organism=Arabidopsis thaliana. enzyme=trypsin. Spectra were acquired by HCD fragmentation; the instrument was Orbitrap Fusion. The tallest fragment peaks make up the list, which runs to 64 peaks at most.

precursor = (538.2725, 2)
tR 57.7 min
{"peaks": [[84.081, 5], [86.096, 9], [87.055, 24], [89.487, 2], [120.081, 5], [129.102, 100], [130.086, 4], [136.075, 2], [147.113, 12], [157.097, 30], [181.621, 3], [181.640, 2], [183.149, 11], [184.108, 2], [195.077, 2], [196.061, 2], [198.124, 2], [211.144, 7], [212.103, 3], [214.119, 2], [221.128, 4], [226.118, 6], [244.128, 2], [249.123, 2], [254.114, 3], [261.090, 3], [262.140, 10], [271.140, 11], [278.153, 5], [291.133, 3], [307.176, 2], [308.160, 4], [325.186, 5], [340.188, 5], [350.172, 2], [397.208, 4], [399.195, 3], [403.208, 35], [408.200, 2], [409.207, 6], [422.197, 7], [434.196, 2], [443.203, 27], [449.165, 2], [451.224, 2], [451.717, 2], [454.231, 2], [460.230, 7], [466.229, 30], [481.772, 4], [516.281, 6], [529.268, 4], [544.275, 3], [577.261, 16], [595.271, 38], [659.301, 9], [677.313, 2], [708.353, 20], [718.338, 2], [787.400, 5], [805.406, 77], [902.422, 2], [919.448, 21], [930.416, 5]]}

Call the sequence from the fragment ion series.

Since the precursor at m/z 538.2725 has charge 2+, its neutral mass is 1074.530 Da.

Beginning at water plus a proton (19.018), read the y ions from the C-terminus:
y1 147.113: +128.095 = K
y2 262.140: +115.027 = D
y3 409.207: +147.067 = F
y4 466.229: +57.022 = G
y5 595.271: +129.042 = E
y6 708.353: +113.082 = L/I
y7 805.406: +97.053 = P
y8 919.448: +114.042 = N
From the last y ion up to MH+: 156.09 = a gap that may be R, or G + V (this step gives no order)

b series | from N-terminus | start H+ (1.007):
b? 157.097: +156.090 = a gap that may be R, or G + V (this step gives no order)
b? 271.140: +114.043 = N

That gives (156.090 Da)NPLEGFDK; these steps do not settle the rest. Mass does not tell L from I, so L stands for either.

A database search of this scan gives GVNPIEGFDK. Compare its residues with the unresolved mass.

GV weighs 156.090, for the gap of 156.090.
Whole peptide: calculated 1074.535 Da, measured 1074.530.

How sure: 99%
Assigned peaks: {"a2": 129.102, "y7": 805.406, "y5": 595.271, "y7++": 403.208, "y4": 466.229, "b2": 157.097, "imm N": 87.055, "y8": 919.448, "y6": 708.353, "y5-H2O": 577.261, "y1": 147.113, "b3": 271.140, "internal-PI-CO": 183.149, "y2": 262.140, "internal-PIEGFD": 659.301, "imm L/I": 86.096, "y8++": 460.230, "internal-PI": 211.144, "y3": 409.207, "imm K-NH3": 84.081, "internal-NPI": 325.186, "internal-PIE": 340.188, "y7-H2O": 787.400, "imm F": 120.081, "y1-NH3": 130.086, "internal-PIEG": 397.208, "prec-H2O++": 529.268, "internal-NP": 212.103, "internal-PIEGF": 544.275, "b3-NH3": 254.114, "internal-EGFD": 449.165, "internal-NPIE": 454.231, "y8-H2O++": 451.224, "y8-NH3": 902.422, "internal-NP-CO": 184.108, "y8-NH3++": 451.717, "y2-H2O": 244.128, "internal-VN": 214.119}